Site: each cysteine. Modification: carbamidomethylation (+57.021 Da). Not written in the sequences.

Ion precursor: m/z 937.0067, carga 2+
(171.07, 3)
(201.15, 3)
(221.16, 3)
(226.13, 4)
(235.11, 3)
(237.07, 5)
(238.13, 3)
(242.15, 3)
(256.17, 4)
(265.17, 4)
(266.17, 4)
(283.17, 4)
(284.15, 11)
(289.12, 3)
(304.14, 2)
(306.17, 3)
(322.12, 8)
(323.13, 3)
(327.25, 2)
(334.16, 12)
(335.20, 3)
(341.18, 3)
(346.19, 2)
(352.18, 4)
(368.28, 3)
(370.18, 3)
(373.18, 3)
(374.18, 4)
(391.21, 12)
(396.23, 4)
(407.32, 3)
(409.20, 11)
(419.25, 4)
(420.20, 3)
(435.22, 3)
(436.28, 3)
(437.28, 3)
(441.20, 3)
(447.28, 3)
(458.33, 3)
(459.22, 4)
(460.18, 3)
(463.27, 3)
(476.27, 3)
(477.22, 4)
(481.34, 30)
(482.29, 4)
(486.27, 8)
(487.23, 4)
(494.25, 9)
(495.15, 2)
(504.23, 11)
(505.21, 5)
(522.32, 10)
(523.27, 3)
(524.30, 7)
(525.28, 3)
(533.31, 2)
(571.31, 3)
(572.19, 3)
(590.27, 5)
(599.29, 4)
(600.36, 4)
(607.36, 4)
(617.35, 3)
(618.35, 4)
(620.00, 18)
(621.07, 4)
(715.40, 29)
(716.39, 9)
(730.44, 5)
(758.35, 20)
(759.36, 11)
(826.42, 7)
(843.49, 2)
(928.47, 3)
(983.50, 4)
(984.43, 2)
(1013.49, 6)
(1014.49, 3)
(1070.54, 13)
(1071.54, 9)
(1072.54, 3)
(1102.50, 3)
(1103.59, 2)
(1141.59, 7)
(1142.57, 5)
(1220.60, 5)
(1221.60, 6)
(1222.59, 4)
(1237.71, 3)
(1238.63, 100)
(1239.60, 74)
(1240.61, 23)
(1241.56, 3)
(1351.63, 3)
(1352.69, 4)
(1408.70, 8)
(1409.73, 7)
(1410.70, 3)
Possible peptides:
#1 ISTYGLPAGGIQPHPQTK(+8.01) [confident, 99%]
Modified residues: a heavy SILAC label on K18
Monoisotopic mass: 1871.9985 Da
Precursor mass error: +0.2 ppm
Backbone bonds with an ion: 10 of 17
Observed mass: 1871.999 Da
Fragment ions: 201.15 b2; 256.17 y2; 284.15 b3-H2O; 447.28 b4-H2O; 463.27 y4-H2O; 481.34 y4; 482.29 y4 isotope; 494.25 a5; 504.23 b5-H2O; 522.32 b5; 523.27 b5 isotope; 607.36 a6; 617.35 b6-H2O; 618.35 y5; 620.00 y12++; 715.40 y6; 716.39 y6 isotope; 826.42 y7-NH3; 843.49 y7; 1070.54 y10; 1071.54 y10 isotope; 1220.60 y12-H2O; 1221.60 y12-NH3; 1222.59 y12-NH3 isotope; 1237.71 b13-H2O; 1238.63 y12; 1239.60 y12 isotope; 1408.70 y14; 1409.73 y14 isotope

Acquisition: This sample is of Homo sapiens origin. The experiment used Orbitrap Fusion as its mass spectrometer. Fragment m/z values are accurate only to about 0.5.